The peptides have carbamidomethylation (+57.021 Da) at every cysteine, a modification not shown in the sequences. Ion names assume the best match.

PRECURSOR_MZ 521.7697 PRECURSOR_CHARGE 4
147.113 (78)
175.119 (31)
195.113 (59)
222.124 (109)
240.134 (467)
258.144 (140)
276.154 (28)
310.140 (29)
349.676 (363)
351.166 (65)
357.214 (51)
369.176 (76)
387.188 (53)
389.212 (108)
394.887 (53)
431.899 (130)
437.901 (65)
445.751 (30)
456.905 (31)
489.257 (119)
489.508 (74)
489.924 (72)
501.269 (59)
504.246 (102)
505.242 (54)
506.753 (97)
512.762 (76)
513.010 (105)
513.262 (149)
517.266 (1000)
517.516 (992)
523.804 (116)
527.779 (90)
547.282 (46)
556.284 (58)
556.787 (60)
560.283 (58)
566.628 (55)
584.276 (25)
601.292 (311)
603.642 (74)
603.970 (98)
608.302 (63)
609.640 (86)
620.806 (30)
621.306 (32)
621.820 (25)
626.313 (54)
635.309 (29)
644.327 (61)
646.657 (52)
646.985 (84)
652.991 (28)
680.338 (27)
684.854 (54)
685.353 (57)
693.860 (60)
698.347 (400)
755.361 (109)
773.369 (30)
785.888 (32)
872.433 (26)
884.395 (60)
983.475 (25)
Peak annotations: 517.266 -> parent-H2O++++, 517.516 -> parent-NH3++++, 240.134 -> b2-H2O, 698.347 -> y6, 349.676 -> y6++, 601.292 -> y5, 258.144 -> b2, 755.361 -> b6-H2O, 389.212 -> y3, 504.246 -> y4, 603.970 -> b15+++, 506.753 -> b8-H2O++, 527.779 -> y9++, 609.640 -> y15+++, 147.113 -> y1, 369.176 -> b3-H2O, 489.508 -> y16++++, 437.901 -> y11+++, 644.327 -> b5, 693.860 -> b11++, 884.395 -> b7-H2O, 556.787 -> b9-NH3++, 195.113 -> y3++, 556.284 -> b9-H2O++, 685.353 -> b11-NH3++, 566.628 -> y14+++, 684.854 -> b11-H2O++, 626.313 -> b5-H2O, 394.887 -> y10+++, 387.188 -> b3, 646.657 -> b16+++, 357.214 -> EKV internal, 621.306 -> b10-NH3++, 620.806 -> b10-H2O++, 773.369 -> b6, 310.140 -> PPD internal, 276.154 -> y7+++, 680.338 -> y6-H2O, 584.276 -> y5-NH3
Potential peptides: {"EKEKEEEKVEKPPDNQK": 0.99}
Matched intensity: 78%
Backbone bonds with an ion: 14 of 16
Source protein: THO complex subunit 2 (THOC2, Q8NI27)
Neutral mass: 2083.050 Da
Stretches of unproven order: K4-E5, V9-E10

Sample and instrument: Source organism: Homo sapiens. Digestion protease: trypsin. Frag. method: HCD.